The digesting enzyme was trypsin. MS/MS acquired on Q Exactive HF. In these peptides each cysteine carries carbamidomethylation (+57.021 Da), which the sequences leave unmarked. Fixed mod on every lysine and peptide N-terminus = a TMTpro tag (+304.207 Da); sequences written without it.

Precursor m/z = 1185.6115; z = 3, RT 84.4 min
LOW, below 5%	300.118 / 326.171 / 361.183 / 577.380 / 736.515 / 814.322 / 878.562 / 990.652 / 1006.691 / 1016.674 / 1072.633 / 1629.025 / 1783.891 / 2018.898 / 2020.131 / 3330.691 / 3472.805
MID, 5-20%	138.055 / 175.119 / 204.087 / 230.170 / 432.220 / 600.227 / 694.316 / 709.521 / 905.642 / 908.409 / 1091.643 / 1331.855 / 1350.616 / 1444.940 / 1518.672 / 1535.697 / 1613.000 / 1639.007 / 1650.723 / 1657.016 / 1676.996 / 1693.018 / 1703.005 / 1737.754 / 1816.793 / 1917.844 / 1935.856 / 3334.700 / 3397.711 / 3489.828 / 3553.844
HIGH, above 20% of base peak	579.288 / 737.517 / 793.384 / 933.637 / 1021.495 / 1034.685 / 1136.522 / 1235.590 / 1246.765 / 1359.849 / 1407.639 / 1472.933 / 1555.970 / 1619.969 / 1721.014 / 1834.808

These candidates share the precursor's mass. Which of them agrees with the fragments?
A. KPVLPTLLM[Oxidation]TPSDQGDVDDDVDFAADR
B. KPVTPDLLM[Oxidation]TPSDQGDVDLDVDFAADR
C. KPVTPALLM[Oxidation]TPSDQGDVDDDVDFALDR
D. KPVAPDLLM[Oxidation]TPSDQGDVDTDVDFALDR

B, which is KPVTPDLLM[Oxidation]TPSDQGDVDLDVDFAADR.

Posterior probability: 0.99
Peaks accounted for: 175.119 [y1]; 300.118 [int PSD]; 326.171 [int PDL]; 361.183 [y3]; 432.220 [y4]; 579.288 [y5]; 600.227 [int PSDQGD]; 694.316 [y6]; 709.521 [a1]; 737.517 [b1]; 793.384 [y7]; 905.642 [a3]; 908.409 [y8]; 933.637 [b3]; 1006.691 [a4]; 1016.674 [b4-H2O]; 1021.495 [y9]; 1034.685 [b4]; 1136.522 [y10]; 1235.590 [y11]; 1246.765 [b6]; 1331.855 [a7]; 1350.616 [y12]; 1359.849 [b7]; 1407.639 [y13]; 1444.940 [a8]; 1472.933 [b8]; 1518.672 [y14-NH3]; 1535.697 [y14]; 1555.970 [b9-CH4SO]; 1619.969 [b9]; 1650.723 [y15]; 1657.016 [b10-CH4SO]; 1693.018 [a10]; 1703.005 [b10-H2O]; 1721.014 [b10]; 1737.754 [y16]; 1816.793 [y17-H2O]; 1834.808 [y17]; 1917.844 [y18-H2O]; 1935.856 [y18]; 2018.898 [y19-CH4SO]; 2020.131 [b13]